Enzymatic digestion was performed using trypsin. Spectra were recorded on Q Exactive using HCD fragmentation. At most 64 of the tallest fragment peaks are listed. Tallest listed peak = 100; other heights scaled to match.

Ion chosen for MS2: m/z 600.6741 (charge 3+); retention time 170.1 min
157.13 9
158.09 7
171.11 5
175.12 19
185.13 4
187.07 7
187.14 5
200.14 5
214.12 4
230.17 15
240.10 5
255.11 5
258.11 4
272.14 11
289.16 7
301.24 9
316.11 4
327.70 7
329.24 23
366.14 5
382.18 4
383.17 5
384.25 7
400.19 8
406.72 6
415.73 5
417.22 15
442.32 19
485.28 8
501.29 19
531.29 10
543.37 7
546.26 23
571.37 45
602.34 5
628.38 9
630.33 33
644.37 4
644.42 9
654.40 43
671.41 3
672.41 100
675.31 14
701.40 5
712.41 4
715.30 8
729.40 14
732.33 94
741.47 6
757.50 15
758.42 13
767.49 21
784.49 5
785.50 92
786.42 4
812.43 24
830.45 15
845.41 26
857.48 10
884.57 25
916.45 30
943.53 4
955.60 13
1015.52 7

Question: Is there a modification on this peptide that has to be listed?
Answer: Yes, modified as follows: a TMT 6/10/11-plex tag on the N-terminus.

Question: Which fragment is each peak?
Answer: 175.12 [y1 +R], 289.16 [y2 +N], 417.22 [y3 +Q], 546.26 [y4 +E], 675.31 [y5 +E], 732.33 [y6 +G], 845.41 [y7 +L], 916.45 [y8 +A], 1015.52 [y9 +V], 329.24 [b1 +[TMT6plex]-V], 442.32 [b2 +L], 571.37 [b3 +E], 672.41 [b4 +T], 785.50 [b5 +L], 884.57 [b6 +V], 955.60 [b7 +A], 158.09 [y1-NH3], 272.14 [y2-NH3], 400.19 [y3-NH3], 715.30 [y6-NH3], 654.40 [b4-H2O], 767.49 [b5-H2O], 301.24 [a1], 543.37 [a3], 644.42 [a4], 757.50 [a5], 157.13 [AL-CO internal], 171.11 [VA internal], 185.13 [AL internal], 187.07 [GE internal], 240.10 [EQ-H2O internal], 258.11 [EQ internal], 316.11 [GEE internal], 230.17 [whole tag]

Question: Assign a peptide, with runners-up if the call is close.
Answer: [TMT6plex]-VLETLVALGEEQNR (99%)

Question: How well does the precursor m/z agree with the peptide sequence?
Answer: Theory gives m/z 600.6737; the error is then +0.7 ppm.

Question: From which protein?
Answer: HEAT repeat-containing protein 5B (HEATR5B, Q9P2D3), residues 1958 to 1971.

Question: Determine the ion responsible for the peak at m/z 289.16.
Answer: For m/z 289.16, the assignment is y2: the last 2 residues (NR), charge 1+.